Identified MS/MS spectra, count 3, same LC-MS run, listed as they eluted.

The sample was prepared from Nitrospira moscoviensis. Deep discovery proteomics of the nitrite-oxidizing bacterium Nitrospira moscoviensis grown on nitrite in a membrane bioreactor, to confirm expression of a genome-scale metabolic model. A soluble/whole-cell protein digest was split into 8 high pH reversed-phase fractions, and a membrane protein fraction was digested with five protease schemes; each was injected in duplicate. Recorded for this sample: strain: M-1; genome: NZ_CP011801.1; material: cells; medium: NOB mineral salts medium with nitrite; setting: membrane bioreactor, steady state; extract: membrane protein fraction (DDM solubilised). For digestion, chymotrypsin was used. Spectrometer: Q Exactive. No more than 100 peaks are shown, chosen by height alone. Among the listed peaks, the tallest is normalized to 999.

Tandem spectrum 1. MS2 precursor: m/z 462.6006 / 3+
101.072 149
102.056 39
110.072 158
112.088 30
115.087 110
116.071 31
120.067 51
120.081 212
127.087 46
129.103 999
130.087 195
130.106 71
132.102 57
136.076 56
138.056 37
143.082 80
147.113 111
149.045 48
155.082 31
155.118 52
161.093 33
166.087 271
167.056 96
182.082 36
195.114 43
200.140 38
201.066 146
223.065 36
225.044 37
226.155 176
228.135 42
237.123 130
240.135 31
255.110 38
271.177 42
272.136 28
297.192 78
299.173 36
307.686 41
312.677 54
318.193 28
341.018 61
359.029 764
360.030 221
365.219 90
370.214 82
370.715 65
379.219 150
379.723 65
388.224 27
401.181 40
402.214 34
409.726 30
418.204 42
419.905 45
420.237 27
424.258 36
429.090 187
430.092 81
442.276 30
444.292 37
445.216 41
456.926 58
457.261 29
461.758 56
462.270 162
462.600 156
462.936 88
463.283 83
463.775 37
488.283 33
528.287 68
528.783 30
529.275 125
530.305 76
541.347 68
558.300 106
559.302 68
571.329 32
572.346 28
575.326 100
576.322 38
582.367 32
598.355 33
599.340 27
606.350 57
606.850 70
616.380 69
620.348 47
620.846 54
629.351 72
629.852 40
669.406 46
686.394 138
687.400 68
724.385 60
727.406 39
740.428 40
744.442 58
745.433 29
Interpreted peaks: y1 +K (147.113), y5 (616.380), y6 +Q (744.442), y10^3+ (424.258), b2 +DR (272.136), b3 +E (401.181), b4 +K (529.275), b8^2+ (528.287), b10^2+ +LA (620.348), y1-H2O (129.103), y1-NH3 (130.087), y2-H2O (200.140), y6-NH3 (727.406), b2-NH3 (255.110), b5-H2O^2+ (312.677), prec-NH3^3+ (456.926), prec^3+ (462.600), immonium Q (101.072), immonium E (102.056), immonium R-NH3 (112.088), y1-H2O 13C (130.106), prec-NH3^3+ 13C (457.261), prec^3+ 13C (462.936), b8^2+ 13C (528.783), b10^2+ 13C (620.846)
Peptide: DREKLQERLAK
Conf.: probable, 90%
Runners-up: n/a
PTMs: none | Chemical formula: C58H104N20O19 | Explained intensity: 31% | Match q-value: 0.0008 | Source protein: Chaperonin GroEL (groEL, A0A0K2G9S5) | Peptide ends: one end was not made by the enzyme | Residues the ladder does not order: E7-R8, L9-A10

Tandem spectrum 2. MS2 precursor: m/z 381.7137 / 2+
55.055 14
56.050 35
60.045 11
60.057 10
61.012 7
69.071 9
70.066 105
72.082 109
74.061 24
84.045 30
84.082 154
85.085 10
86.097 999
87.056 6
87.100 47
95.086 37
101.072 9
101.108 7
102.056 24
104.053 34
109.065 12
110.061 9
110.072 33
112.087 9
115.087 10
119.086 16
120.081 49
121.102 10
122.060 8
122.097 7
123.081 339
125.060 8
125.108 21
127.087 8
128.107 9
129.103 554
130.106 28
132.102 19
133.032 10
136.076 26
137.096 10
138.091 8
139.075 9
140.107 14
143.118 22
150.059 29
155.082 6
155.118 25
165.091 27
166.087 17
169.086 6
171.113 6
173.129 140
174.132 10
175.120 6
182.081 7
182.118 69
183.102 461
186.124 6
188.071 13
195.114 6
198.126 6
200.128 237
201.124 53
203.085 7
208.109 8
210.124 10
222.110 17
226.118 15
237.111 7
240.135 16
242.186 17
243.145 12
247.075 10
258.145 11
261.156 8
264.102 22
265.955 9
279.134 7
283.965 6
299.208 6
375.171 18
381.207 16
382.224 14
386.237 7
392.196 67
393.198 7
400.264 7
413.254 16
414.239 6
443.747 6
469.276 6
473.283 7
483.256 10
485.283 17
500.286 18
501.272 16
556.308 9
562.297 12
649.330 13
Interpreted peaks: y1 +M (150.059), y2 +N (264.102), y3 +K (392.196), y5 +GI (562.297), y6 +S (649.330), b2 +LS (201.124), b3 +G (258.145), y2-NH3 (247.075), y3-NH3 (375.171), b3-H2O (240.135), a2 (173.129), GIK internal (299.208), SGIK internal (386.237), GIKN internal (413.254), immonium S (60.045), immonium K-NH3 (84.082), immonium L/I (86.097), immonium N (87.056), immonium K (101.108), immonium M (104.053), immonium K-NH3 13C (85.085), immonium L/I 13C (87.100), a2 13C (174.132), y3 13C (393.198)
Peptide: LSGIKNM
Conf.: probable, 95%
Runners-up: n/a
PTMs: none | Chemical formula: C32H59N9O10S | Explained intensity: 38% | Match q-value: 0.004 | Source protein: Small ribosomal subunit protein uS2 (rpsB, A0A0K2GB56) | Peptide ends: one end was not made by the enzyme | Residues the ladder does not order: none

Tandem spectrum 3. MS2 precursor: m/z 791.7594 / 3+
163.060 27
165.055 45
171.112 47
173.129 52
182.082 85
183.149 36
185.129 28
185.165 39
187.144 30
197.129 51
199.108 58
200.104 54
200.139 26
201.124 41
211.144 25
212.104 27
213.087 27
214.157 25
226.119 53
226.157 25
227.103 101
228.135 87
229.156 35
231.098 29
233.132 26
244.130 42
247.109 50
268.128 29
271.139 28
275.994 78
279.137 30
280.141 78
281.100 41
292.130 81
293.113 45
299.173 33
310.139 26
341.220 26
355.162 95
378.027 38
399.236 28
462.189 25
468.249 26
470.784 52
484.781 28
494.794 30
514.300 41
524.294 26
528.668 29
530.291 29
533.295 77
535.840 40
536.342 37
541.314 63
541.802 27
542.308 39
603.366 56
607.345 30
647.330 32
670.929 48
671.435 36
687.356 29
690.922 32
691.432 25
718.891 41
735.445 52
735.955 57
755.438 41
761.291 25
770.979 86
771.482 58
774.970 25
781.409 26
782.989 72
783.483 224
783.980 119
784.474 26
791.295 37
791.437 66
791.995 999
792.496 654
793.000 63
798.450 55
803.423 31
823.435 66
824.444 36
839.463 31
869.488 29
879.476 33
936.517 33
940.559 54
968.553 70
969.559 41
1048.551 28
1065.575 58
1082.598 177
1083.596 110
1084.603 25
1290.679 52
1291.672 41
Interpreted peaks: y1 +Y (182.082), y2 +Q (310.139), y8 (823.435), y9 +I (936.517), y12 +PEQ (1290.679), b5 (541.314), b7 +KE (798.450), b8 +A (869.488), b9 +V (968.553), b9^2+ (484.781), b10 +N (1082.598), b10^2+ (541.802), b13^2+ +PEQ (718.891), y2-H2O (292.130), y2-NH3 (293.113), b5-NH3 (524.294), b7-NH3 (781.409), b10-NH3 (1065.575), b10-NH3^2+ (533.295), a2 (185.165), a9 (940.559), AAQ internal (271.139), QIG internal (299.173), PEQ internal (355.162), PEQI internal (468.249), b10^2+ 13C (542.308), y8 13C (824.444), b9 13C (969.559), b10 13C (1083.596), b10 13C2 (1084.603), y12 13C (1291.672)
Peptide: IVRGDKEAVNPEQIGSKVAAQY picked at isotope +1
Conf.: probable, 90%
Runners-up: n/a
PTMs: none | Chemical formula: C103H170N30O34 | Explained intensity: 26% | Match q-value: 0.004 | Source protein: Mannosylglycerate hydrolase MGH1-like glycoside hydrolase domain-containing protein (NITMOv2_0996, A0A0K2G902) | Residues the ladder does not order: I1-D5, K6-E7, P11-Q13, G15-A20